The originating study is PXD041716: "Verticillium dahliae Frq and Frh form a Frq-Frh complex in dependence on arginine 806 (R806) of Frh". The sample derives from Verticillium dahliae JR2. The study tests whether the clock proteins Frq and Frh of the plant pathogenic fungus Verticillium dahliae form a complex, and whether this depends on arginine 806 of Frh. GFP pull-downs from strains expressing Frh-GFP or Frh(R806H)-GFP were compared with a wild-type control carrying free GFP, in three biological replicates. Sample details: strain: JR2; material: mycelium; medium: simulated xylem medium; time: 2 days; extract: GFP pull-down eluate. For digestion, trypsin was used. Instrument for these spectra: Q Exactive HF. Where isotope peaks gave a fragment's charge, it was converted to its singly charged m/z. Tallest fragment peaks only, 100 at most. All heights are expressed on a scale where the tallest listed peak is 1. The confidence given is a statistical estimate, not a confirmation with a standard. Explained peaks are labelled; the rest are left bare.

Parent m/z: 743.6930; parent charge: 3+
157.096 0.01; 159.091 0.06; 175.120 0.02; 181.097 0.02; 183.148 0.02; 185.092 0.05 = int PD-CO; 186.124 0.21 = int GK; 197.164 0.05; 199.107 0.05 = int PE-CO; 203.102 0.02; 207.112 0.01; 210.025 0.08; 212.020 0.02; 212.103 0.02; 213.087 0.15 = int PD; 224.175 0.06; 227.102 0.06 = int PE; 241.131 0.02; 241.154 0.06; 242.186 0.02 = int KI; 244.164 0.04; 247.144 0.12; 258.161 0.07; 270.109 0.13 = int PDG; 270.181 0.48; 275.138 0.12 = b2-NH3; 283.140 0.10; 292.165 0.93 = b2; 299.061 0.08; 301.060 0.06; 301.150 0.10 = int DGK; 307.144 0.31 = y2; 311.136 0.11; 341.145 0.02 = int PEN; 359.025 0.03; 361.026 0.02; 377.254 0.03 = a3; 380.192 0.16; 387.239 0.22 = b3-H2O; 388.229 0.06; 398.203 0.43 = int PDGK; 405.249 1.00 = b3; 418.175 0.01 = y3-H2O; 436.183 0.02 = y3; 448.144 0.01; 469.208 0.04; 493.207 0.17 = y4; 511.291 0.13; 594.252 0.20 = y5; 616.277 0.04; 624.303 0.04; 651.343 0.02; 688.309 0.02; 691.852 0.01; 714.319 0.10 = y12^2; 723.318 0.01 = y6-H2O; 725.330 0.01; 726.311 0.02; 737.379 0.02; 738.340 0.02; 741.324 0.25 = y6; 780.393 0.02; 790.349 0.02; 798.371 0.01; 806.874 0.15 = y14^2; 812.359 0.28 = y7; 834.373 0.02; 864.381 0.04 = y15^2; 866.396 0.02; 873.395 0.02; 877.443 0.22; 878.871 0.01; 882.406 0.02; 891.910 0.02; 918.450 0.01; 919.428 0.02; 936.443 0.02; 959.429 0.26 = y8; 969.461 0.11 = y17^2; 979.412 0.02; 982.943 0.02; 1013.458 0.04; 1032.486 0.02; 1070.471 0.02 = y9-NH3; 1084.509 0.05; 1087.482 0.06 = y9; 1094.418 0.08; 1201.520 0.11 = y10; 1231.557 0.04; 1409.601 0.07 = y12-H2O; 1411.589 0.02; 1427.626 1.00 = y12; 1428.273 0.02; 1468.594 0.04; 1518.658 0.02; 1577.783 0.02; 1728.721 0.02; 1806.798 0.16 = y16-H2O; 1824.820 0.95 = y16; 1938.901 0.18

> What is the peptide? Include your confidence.
YKIPDGKPENQFAFTGEC(cam)K (prob. 99%)